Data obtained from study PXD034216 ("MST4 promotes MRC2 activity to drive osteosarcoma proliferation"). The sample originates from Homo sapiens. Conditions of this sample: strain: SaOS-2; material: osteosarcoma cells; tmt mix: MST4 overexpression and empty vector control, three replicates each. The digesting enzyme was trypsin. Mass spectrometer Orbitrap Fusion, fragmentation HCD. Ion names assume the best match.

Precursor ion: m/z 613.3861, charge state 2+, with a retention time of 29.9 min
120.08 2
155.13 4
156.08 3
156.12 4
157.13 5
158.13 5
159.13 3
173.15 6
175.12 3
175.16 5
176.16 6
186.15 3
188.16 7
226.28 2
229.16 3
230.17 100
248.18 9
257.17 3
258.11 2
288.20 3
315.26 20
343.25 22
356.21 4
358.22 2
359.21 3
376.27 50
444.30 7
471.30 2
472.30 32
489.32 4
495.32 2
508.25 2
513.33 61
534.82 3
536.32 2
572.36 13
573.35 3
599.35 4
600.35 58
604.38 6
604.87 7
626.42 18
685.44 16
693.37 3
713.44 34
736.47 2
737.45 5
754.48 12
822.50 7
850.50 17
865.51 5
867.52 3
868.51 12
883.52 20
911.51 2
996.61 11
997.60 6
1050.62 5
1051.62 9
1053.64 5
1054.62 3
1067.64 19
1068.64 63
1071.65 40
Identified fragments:
ion	m/z
intact tag	230.17
y2	513.33
b4	600.35
y1	376.27
b5	713.44
y3	626.42
b6	850.50
a5	685.44
a4	572.36
a6	822.50
p-NH3^2	604.87
p-H2O^2	604.38
y2-H2O	495.32
Best match: [TMT6plex]-VAEALHK[TMT6plex]
Reliability: possible, 60%
Precursor neutral mass: 1224.758 Da